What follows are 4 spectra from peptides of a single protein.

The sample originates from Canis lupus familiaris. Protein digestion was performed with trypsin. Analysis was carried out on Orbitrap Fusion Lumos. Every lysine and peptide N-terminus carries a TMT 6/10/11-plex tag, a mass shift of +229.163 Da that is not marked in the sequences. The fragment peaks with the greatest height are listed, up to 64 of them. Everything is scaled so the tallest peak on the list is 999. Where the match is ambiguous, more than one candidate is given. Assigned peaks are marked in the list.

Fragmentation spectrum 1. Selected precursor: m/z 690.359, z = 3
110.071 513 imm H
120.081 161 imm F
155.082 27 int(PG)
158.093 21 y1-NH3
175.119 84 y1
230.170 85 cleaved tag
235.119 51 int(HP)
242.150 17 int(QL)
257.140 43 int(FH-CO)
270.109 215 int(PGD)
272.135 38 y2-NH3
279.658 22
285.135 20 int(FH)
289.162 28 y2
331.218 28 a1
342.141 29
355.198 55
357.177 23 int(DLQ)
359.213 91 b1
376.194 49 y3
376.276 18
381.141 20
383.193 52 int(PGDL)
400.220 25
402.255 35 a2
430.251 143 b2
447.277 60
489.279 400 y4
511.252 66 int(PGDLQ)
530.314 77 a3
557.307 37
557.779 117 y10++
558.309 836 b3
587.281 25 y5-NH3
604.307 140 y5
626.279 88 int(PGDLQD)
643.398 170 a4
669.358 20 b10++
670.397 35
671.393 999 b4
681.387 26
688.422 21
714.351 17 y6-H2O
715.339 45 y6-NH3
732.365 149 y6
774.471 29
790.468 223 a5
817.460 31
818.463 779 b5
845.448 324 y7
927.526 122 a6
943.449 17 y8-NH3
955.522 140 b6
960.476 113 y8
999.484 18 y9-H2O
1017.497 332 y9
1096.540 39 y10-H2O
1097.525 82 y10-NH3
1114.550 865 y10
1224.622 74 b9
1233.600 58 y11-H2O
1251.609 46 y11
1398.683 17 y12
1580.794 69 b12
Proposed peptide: EAQLFHPGDLQDLSNR (confident, 99%)

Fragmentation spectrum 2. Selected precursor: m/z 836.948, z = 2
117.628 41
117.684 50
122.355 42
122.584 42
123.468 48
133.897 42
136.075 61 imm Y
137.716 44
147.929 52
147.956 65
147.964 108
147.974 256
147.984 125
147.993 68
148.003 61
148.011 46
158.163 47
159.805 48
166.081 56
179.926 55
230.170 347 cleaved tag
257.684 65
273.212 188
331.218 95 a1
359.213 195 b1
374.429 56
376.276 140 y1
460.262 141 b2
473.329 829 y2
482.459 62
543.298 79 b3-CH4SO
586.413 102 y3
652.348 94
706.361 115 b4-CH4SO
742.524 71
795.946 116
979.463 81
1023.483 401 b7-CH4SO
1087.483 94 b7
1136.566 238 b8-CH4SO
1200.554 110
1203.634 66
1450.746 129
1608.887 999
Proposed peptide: ETM[Oxidation]YSTEIPK (confident, 99%)

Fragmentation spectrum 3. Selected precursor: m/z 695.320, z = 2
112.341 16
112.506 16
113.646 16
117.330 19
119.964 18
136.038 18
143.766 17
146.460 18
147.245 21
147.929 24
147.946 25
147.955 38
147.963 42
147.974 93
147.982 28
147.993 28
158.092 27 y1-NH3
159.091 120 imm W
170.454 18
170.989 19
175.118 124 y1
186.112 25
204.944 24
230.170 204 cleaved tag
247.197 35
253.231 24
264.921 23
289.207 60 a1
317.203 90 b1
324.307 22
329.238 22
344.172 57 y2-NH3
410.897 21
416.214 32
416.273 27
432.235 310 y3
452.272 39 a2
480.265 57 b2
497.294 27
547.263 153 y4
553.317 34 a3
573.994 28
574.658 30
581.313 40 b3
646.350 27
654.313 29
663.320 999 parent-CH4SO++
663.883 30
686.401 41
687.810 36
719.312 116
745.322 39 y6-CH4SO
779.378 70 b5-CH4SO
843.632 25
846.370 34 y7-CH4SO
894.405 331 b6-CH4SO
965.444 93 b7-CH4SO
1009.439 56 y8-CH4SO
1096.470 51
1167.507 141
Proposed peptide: SYTM[Oxidation]DDAWR (confident, 99%)

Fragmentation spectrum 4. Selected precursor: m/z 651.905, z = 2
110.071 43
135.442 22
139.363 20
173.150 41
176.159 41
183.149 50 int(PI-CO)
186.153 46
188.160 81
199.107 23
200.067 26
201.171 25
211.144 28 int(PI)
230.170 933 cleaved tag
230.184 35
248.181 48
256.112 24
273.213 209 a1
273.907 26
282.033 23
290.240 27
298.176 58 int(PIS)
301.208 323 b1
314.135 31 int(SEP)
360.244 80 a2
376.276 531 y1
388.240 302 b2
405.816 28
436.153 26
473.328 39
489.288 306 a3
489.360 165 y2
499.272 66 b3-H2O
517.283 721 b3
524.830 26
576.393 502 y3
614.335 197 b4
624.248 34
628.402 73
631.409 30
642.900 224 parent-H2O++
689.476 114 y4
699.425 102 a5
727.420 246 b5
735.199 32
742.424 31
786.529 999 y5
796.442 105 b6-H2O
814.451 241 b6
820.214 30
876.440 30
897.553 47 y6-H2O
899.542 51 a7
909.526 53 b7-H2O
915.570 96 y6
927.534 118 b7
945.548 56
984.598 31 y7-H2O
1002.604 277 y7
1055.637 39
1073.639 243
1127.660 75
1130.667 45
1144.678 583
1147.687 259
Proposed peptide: ASEPISLK (confident, 99%)

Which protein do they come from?
LIM domain 7 (LMO7, A0A8C0QLF0).